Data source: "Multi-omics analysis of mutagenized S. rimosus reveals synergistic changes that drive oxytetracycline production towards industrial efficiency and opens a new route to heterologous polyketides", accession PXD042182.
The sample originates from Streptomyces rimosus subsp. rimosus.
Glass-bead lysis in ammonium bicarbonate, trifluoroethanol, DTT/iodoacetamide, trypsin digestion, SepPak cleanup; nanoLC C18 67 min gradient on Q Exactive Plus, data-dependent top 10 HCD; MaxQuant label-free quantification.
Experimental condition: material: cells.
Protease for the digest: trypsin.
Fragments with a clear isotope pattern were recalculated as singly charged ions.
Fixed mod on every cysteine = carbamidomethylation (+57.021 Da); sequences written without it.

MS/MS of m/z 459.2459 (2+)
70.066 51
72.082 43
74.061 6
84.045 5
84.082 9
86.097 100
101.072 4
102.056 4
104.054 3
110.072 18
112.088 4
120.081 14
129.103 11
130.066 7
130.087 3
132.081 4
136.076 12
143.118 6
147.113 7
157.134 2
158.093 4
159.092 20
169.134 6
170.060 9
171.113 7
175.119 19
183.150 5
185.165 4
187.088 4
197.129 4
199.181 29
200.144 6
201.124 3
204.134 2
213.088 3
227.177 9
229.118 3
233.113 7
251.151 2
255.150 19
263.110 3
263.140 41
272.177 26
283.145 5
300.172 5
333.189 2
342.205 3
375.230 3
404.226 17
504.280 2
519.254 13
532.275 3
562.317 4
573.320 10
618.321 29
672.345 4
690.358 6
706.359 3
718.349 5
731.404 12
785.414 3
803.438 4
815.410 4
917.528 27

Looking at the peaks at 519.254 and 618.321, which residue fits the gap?
The two peaks differ by 99.067; this matches valine (V), residue mass 99.068.

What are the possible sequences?
1. WLVDATGR (confidence 99%)

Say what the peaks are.
86.097 (Imm-L/I), 72.082 (Imm-V), 618.321 (y6+), 272.177 (a2+), 159.092 (Imm-W), 175.119 (y1+), 404.226 (y4+), 519.254 (y5+), 731.404 (y7+), 74.061 (Imm-T), 300.172 (b2+), 112.088 (Imm-R-NH3), 158.093 (y1-NH3+), 333.189 (y3+)

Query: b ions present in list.
b2.